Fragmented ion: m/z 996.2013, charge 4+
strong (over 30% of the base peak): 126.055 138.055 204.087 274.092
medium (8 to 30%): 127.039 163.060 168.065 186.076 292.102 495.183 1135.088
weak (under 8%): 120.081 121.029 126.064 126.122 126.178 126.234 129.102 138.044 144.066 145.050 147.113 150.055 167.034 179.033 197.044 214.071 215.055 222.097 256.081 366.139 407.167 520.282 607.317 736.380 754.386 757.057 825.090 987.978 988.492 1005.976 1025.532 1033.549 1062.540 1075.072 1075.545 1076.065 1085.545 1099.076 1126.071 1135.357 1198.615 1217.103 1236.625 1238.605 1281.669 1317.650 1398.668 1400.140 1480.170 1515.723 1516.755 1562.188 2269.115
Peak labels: F immonium = 120.081; y(1)-18 = 129.102; HexNAc fragment oxonium = 138.055; HexNAc fragment oxonium = 144.066; y(1) = 147.113; HexNAc-2H2O oxonium = 168.065; HexNAc-H2O oxonium = 186.076; HexNAc oxonium = 204.087; NeuAc-H2O oxonium = 274.092; NeuAc oxonium = 292.102; HexHexNAc oxonium = 366.139; b(5) = 520.282; b(6) = 607.317; b(7)-18 = 736.380; b(7) = 754.386; Y1^3 = 757.057; b(9) = 988.492; Y0^2 = 1033.549; b(10) = 1085.545; Y1^2 = 1135.088; b(11) = 1198.615; Y2^2 = 1236.625; Y3^2 = 1317.650; Y4^2 = 1398.668
ID: VPVSHSFPHPLYN[+1913.6770]MSLLK via the M+2 peak
Chance of being right: 90%
Alternatives: n/a
Molecular formula: C170H267N29O77S; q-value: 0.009; Taxon: Homo sapiens; Precursor neutral mass: 3980.776 Da (M+2 peak); Residues whose order the peaks leave open: V1-H5, P8-H9, Y12-L17

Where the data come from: The sample was sourced from Homo sapiens. The sample: strain: VCaP; material: prostate cancer cell line. Peptides were produced with trypsin as the protease. Fragment spectra were generated by HCD and measured on Q Exactive Plus.